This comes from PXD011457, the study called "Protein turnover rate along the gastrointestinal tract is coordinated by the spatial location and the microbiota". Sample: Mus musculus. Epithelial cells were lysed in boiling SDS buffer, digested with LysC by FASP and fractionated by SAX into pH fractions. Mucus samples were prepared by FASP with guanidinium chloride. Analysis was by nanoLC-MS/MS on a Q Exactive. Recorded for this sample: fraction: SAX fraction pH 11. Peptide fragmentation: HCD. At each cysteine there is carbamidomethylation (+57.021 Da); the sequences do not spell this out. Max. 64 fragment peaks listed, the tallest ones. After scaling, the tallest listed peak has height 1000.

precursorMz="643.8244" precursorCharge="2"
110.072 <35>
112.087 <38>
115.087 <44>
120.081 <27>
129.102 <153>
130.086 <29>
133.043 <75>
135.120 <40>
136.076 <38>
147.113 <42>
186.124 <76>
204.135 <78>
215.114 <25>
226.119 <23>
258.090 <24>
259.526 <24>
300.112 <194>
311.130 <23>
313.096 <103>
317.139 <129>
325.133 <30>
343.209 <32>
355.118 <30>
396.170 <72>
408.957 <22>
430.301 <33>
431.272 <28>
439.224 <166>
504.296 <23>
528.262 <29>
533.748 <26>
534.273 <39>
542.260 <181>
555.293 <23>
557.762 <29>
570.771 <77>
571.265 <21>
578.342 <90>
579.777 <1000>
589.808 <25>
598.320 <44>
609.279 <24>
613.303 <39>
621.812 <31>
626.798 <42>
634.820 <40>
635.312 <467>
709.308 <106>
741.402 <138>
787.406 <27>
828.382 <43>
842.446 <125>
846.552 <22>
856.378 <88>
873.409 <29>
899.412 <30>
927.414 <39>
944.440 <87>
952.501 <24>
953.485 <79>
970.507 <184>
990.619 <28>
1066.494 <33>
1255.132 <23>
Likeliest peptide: CRQTYFARGK
P(correct): 99%
Close rivals: nothing close
Elemental formula: C55H87N19O15S
Theoretical neutral mass: 1285.6350 Da
Mass error: -0.6 ppm
Share of listed intensity explained: 55%
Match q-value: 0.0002
Protein match: Carnitine O-palmitoyltransferase 1, liver isoform (Cpt1a, P97742)
Taxon: Mus musculus
Interpreted peaks: 147.113 is y1, 204.135 is y2, 431.272 is y4, 578.342 is y5, 741.402 is y6, 842.446 is y7, 970.507 is y8, 317.139 is b2, 709.308 is b5, 856.378 is b6, 927.414 is b7, 542.260 is b8^2, 570.771 is b9^2, 129.102 is y1-H2O, 130.086 is y1-NH3, 186.124 is y2-H2O, 343.209 is y3-NH3, 952.501 is y8-H2O, 953.485 is y8-NH3, 555.293 is y9-NH3^2, 300.112 is b2-NH3, 1066.494 is b8-NH3, 533.748 is b8-NH3^2, 133.043 is a1, 828.382 is a6, 899.412 is a7, 634.820 is prec-H2O^2, 635.312 is prec-NH3^2, 112.087 is Imm-R-NH3, 120.081 is Imm-F, 136.076 is Imm-Y